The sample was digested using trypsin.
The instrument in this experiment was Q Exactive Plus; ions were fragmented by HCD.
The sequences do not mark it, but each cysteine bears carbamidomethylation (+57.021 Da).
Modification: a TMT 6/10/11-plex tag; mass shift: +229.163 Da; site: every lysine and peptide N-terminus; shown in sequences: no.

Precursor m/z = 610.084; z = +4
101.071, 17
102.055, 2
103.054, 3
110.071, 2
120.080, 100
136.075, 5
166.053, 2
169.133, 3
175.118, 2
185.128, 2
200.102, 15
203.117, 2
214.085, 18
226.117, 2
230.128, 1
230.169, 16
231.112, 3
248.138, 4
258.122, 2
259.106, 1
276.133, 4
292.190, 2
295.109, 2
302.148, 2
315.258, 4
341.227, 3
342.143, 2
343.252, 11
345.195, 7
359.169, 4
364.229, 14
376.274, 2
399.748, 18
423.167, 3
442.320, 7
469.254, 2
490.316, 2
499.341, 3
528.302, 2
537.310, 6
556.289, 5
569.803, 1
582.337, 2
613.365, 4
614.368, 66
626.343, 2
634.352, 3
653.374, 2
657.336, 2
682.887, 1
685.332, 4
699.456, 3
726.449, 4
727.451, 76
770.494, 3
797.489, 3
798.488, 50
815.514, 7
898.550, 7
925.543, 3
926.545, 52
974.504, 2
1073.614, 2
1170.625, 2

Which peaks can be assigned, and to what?
175.118: y_1 +R | 469.254: y_3 +FF | 582.337: y_4 +L | 653.374: y_5 +A | 974.504: y_8 +SAY | 1170.625: y_10 +PV | 345.195: b_1 +D | 556.289: b_3 +PN | 685.332: b_4 +E | 634.352: b_7(2+) +PQK | 657.336: a_4 | 101.071: Imm-Q | 102.055: Imm-E | 120.080: Imm-F | 136.075: Imm-Y | 230.169: whole tag

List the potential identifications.
DPNEPQKPVSAYALFFR - 99%

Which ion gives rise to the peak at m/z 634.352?
The annotation at m/z 634.352 is b_7(2+), which stands for the first 7 residues (DPNEPQK), charge 2+.

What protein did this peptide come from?
Thymocyte selection-associated high mobility group box protein TOX (Tox, Q66JW3), residues 257 to 273; it is shared, with other genes numbering 3.

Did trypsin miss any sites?
Missed cleavages: none.